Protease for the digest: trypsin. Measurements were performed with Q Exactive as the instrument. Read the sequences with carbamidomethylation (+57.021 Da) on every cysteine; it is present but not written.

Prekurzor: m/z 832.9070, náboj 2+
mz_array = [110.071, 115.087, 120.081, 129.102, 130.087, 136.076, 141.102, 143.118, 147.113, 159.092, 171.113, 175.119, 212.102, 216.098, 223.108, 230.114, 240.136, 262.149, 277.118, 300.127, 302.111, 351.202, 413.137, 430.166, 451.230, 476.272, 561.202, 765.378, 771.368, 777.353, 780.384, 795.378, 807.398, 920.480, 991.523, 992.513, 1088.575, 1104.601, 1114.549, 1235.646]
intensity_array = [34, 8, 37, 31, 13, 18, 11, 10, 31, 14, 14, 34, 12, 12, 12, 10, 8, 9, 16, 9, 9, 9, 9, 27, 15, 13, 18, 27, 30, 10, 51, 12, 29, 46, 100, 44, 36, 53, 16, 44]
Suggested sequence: [Carbamyl]-SNGQMLAINEIFER - leaning, 80% or another sequence or form - doubtful, 20%
Neutral mass: 1663.799 Da
Marked peaks: {"175.119": "y1 +R", "451.230": "y3 +FE", "807.398": "y6 +NEI", "920.480": "y7 +I", "991.523": "y8 +A", "1104.601": "y9 +L", "1235.646": "y10 +M", "302.111": "b3 +[Carbamyl]-SNG", "430.166": "b4 +Q", "561.202": "b5 +M", "413.137": "b4-NH3", "277.118": "int FE", "300.127": "int NGQ", "120.081": "imm(F)"}